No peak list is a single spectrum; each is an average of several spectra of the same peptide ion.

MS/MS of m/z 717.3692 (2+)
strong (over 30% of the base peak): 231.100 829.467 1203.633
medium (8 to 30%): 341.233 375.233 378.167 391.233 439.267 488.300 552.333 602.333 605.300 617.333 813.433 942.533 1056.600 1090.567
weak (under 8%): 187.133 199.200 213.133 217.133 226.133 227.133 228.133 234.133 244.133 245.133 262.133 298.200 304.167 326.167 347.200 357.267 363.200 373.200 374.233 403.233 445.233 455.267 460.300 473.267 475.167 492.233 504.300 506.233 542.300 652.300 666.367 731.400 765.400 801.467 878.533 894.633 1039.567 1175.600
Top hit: DKFPEVIINFPD
Confidence in the match: 90%
Calculated monoisotopic mass: 1432.7238 Da; Protein: Vigilin (Hdlbp, Q9Z1A6); Residues: 535-546; Species: Rattus norvegicus; Order not shown by the fragments: D1-K2, F3-I7, P11-D12
Ion assignments: int FP-CO (217.133); int IN (228.133); y_2 (231.100); b_2 (244.133); int FP (245.133); a_3 (363.200); b_3-H2O (373.200); y_3 (378.167); int PEVI (439.267); y_4-NH3 (475.167); int IINF (488.300); y_4 (492.233); b_10^2+ (602.333); y_5 (605.300); a_7 (801.467); b_7 (829.467); b_8 (942.533); b_9-NH3 (1039.567); b_9 (1056.600); b_10 (1203.633)

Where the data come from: The sample originates from Rattus norvegicus. How were the ions fragmented? By CID.